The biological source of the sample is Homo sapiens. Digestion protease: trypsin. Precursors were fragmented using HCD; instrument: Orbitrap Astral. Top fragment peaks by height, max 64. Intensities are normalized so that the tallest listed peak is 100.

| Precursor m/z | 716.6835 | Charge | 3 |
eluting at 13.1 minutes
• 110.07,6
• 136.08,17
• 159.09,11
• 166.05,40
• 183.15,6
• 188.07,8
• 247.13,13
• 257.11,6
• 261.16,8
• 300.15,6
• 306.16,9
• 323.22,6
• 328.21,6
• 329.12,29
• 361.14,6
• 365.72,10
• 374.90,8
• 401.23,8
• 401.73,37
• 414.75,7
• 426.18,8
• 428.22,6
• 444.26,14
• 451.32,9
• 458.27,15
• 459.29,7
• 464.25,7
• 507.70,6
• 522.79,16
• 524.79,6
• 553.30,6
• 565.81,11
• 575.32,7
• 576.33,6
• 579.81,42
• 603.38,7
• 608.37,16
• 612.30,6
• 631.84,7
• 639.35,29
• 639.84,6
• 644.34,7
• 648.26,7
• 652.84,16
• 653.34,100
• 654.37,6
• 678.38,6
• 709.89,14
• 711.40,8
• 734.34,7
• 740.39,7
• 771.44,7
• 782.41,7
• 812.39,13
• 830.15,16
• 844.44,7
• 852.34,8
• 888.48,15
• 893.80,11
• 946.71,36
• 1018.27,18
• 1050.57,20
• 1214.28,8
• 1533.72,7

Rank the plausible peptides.
[+304.2071]-GVFHGIENFINEASYM[+15.9949]
Estimated confidence: 99%

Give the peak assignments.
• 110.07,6 H immonium
• 136.08,17 Y immonium
• 159.09,11 unknown
• 166.05,40 y1
• 183.15,6 unknown
• 188.07,8 unknown
• 247.13,13 unknown
• 257.11,6 unknown
• 261.16,8 internal FI
• 300.15,6 internal GIE
• 306.16,9 unknown
• 323.22,6 unknown
• 328.21,6 unknown
• 329.12,29 y2
• 361.14,6 unknown
• 365.72,10 unknown
• 374.90,8 unknown
• 401.23,8 unknown
• 401.73,37 b5²⁺
• 414.75,7 unknown
• 426.18,8 unknown
• 428.22,6 unknown
• 444.26,14 unknown
• 451.32,9 unknown
• 458.27,15 b6²⁺
• 459.29,7 unknown
• 464.25,7 unknown
• 507.70,6 unknown
• 522.79,16 b7²⁺
• 524.79,6 unknown
• 553.30,6 unknown
• 565.81,11 unknown
• 575.32,7 unknown
• 576.33,6 unknown
• 579.81,42 b8²⁺
• 603.38,7 unknown
• 608.37,16 b3
• 612.30,6 unknown
• 631.84,7 unknown
• 639.35,29 unknown
• 639.84,6 unknown
• 644.34,7 b9-H2O²⁺
• 648.26,7 unknown
• 652.84,16 unknown
• 653.34,100 b9²⁺
• 654.37,6 unknown
• 678.38,6 unknown
• 709.89,14 b10²⁺
• 711.40,8 unknown
• 734.34,7 unknown
• 740.39,7 unknown
• 771.44,7 unknown
• 782.41,7 unknown
• 812.39,13 unknown
• 830.15,16 unknown
• 844.44,7 unknown
• 852.34,8 unknown
• 888.48,15 unknown
• 893.80,11 unknown
• 946.71,36 unknown
• 1018.27,18 unknown
• 1050.57,20 unknown
• 1214.28,8 unknown
• 1533.72,7 unknown

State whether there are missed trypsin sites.
None were missed.